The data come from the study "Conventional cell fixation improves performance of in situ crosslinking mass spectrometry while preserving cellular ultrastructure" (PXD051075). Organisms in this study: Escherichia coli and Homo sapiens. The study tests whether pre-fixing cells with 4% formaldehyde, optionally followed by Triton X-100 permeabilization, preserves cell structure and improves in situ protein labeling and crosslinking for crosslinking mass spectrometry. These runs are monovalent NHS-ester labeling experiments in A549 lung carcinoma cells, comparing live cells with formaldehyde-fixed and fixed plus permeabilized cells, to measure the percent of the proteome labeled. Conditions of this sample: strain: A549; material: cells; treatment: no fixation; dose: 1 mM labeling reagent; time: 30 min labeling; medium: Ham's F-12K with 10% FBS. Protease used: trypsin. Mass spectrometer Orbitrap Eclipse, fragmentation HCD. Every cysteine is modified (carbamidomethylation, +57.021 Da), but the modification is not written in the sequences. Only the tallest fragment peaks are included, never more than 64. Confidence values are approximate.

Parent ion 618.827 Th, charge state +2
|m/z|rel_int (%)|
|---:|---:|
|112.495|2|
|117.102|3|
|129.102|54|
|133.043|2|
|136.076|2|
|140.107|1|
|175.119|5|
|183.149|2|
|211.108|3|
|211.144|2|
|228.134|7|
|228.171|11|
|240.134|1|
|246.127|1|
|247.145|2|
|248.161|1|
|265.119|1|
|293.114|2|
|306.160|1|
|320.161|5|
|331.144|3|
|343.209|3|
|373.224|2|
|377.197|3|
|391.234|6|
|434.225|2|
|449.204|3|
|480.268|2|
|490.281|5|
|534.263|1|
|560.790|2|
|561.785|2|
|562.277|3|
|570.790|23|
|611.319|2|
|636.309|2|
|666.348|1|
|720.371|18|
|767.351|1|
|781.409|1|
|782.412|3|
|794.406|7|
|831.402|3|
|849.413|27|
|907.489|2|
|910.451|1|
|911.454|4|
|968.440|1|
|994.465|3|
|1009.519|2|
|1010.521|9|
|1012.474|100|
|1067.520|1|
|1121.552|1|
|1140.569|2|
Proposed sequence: VQVEYK[Propionyl]GETK (confidence 40%) / anything else (confidence 60%)
Ions assigned: 248.161 [y2]; 434.225 [y4]; 781.409 [y6]; 910.451 [y7]; 1009.519 [y8]; 228.134 [b2]; 129.102 [y1-H2O]; 211.108 [b2-NH3]; 136.076 [imm Y]